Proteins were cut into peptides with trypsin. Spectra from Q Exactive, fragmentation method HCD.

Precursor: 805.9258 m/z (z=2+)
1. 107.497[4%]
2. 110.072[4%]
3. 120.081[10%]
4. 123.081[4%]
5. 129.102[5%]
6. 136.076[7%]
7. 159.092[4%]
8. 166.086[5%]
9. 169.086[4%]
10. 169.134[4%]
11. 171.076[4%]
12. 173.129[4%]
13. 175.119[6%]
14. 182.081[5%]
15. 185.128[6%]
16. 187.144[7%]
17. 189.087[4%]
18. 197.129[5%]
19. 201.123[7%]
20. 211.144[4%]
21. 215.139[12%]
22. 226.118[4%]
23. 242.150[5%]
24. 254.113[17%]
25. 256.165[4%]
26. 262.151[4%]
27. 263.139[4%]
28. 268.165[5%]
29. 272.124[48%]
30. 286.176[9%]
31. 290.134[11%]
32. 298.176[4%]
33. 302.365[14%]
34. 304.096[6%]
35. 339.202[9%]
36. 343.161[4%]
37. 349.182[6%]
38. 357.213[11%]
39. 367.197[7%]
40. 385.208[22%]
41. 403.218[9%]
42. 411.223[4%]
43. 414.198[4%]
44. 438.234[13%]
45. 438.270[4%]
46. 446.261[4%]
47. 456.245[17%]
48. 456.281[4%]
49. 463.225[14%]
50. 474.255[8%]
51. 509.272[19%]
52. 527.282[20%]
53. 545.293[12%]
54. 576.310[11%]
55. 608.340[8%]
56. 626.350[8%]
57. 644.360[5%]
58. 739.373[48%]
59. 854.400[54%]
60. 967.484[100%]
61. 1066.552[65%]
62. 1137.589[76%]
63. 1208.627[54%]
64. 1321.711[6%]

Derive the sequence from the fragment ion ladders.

The precursor has m/z 805.9258 and charge 2+, which gives a neutral mass of 1609.837 Da.

Starting from water plus a proton (19.018), the y series reads from the C-terminus:
y1 175.119: +156.101 = R
y2 262.151: +87.032 = S
y3 349.182: +87.031 = S
y4 463.225: +114.043 = N
y5 576.310: +113.085 = L/I
y6 739.373: +163.063 = Y
y7 854.400: +115.027 = D
y8 967.484: +113.084 = L/I
y9 1066.552: +99.068 = V
y10 1137.589: +71.037 = A
y11 1208.627: +71.038 = A
y12 1321.711: +113.084 = L/I
Step from the last y ion to MH+: 289.13 = a gap (residues unknown)

Series: b; read from: N-terminus; start: a proton (1.007):
b2 189.087: +188.080 = a mass that would fit G + M, or S + T
b3 290.134: +101.047 = T
b4 403.218: +113.084 = L/I
b5 474.255: +71.037 = A
b6 545.293: +71.038 = A
b7 644.360: +99.067 = V

That gives [188.080 Da]TLAAVLDYLNSSR; these steps do not settle the rest. Each L may be isoleucine.

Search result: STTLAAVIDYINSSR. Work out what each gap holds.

188.080 Da is ST, whose residues add up to 188.080.
The whole peptide comes to 1609.831 Da, against 1609.837 measured.

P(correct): 0.99
Annotation: 175.12 y1 +R, 262.15 y2 +S, 349.18 y3 +S, 463.23 y4 +N, 576.31 y5 +I, 739.37 y6 +Y, 854.40 y7 +D, 967.48 y8 +I, 1066.55 y9 +V, 1137.59 y10 +A, 1208.63 y11 +A, 1321.71 y12 +L, 189.09 b2 +ST, 290.13 b3 +T, 403.22 b4 +L, 474.26 b5 +A, 545.29 b6 +A, 644.36 b7 +V, 171.08 b2-H2O, 272.12 b3-H2O, 385.21 b4-H2O, 456.25 b5-H2O, 527.28 b6-H2O, 626.35 b7-H2O, 446.26 a5, 185.13 LA internal, 187.14 TL-CO internal, 197.13 TL-H2O internal, 215.14 TL internal, 242.15 AAV internal, 256.17 LAA internal, 268.17 TLA-H2O internal, 286.18 TLA internal, 357.21 TLAA internal, 136.08 imm(Y)